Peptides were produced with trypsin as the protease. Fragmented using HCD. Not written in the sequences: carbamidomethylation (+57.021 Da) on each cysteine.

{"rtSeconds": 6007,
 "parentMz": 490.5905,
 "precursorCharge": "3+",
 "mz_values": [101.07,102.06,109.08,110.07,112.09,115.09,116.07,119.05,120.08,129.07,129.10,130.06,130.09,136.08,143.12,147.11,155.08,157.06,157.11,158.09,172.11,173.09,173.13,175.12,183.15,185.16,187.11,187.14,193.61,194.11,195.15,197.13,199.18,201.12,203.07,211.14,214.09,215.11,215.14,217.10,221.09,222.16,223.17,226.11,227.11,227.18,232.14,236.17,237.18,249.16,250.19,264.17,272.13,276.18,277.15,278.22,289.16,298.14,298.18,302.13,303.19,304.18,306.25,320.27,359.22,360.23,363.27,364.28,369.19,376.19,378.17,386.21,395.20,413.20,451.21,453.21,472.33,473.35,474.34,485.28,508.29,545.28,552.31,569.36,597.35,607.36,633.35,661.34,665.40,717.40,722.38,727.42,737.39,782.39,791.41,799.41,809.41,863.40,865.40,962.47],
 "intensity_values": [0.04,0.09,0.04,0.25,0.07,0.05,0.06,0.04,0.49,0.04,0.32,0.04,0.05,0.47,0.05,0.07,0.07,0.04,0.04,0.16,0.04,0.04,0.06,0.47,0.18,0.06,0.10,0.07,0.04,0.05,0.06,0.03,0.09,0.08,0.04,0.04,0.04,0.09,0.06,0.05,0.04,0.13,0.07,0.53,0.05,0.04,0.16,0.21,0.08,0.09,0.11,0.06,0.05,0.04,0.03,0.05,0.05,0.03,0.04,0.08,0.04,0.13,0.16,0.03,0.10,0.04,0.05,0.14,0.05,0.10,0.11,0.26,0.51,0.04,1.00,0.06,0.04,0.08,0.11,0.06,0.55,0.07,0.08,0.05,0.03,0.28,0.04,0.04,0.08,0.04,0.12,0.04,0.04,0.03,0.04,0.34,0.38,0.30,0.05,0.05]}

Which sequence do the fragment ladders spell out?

Precursor m/z = 490.5905, charge = 3+, neutral mass = 1468.750 Da.

y ladder from the C-terminus, baseline water + proton = 19.018:
y1 175.12: +156.10 = R
y2 232.14: +57.02 = G
y3 395.20: +163.06 = Y
y4 508.29: +113.09 = L/I
y5 607.36: +99.07 = V
y6 722.38: +115.02 = D
y7 809.41: +87.03 = S
Subtracting the last y ion from MH+: 660.35 = an unassigned stretch

In the b series, reading runs from the N-terminus and begins at a proton (1.007):
b2 304.18: +303.17 = a gap consistent with F + R
b3 451.21: +147.03 = M(+15.99)
b5 661.34: +210.13 = a gap consistent with L/I + P
b7 863.40: +202.06 = a gap consistent with A + M, or D + S
b8 962.47: +99.07 = V

What the steps support is <303.17>M[Oxidation]<210.13>SDVLYGR; they leave the rest open. L stands for leucine or isoleucine, which have the same mass.

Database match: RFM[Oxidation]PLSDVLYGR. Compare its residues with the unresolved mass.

303.17: RF, 303.170 by calculation
210.13: PL, 210.137 by calculation
Its calculated mass is 1468.750 Da, and the precursor gives 1468.750.

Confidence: almost certain
Identified fragments: 112.09: Imm-R-17, 120.08: Imm-F, 136.08: Imm-Y, 157.11: y(1)-18, 158.09: y(1)-17, 173.13: int. LS-28, 175.12: y(1), 183.15: int. PL-28, 201.12: int. LS, 203.07: int. SD, 211.14: int. PL, 215.11: y(2)-17, 217.10: b(3)-18(2+), 221.09: int. YG, 226.11: b(3)(2+), 232.14: y(2), 249.16: int. LY-28, 276.18: a(2), 277.15: int. LY, 298.18: int. PLS, 302.13: int. SDV, 304.18: b(2), 378.17: y(3)-17, 395.20: y(3), 413.20: int. PLSD, 451.21: b(3), 508.29: y(4), 607.36: y(5), 633.35: a(5), 661.34: b(5), 722.38: y(6), 791.41: y(7)-18, 799.41: b(7)-64, 809.41: y(7), 863.40: b(7), 962.47: b(8)